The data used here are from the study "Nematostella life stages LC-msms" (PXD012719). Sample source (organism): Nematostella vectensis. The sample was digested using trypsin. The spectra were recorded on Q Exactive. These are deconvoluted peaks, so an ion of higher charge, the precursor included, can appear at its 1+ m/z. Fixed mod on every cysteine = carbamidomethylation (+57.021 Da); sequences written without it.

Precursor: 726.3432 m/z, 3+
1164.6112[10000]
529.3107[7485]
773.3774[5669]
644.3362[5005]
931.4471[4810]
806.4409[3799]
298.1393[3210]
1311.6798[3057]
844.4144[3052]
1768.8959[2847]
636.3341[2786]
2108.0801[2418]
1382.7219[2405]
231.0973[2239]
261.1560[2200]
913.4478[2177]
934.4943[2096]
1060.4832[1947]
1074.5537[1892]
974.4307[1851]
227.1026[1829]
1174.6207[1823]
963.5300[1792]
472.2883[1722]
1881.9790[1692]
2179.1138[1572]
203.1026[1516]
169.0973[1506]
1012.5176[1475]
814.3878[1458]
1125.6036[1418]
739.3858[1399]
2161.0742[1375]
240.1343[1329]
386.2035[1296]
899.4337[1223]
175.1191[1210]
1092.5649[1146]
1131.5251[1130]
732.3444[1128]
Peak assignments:
175.1191	y1
472.2883	y4
529.3107	y5
644.3362	y6
773.3774	y7
844.4144	y8
931.4471	y9
1060.4832	y10
1131.5251	y11
386.2035	b3
899.4337	b7
913.4478	y9-H2O
240.1343	b2-H2O
Rank 1: EKQPWTEFAESAEDGPTVR (high)
Calculated monoisotopic mass: 2176.0073 Da; Precursor mass error: +0.2 ppm; Share of listed intensity explained: 38%; Backbone bonds with an ion: 11 of 18; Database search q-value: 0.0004; Source protein: Beta-ureidopropionase (NEMVEDRAFT_v1g211696, A7SG03); Order not shown by the fragments: E1-Q3, P4-E7, P16-V18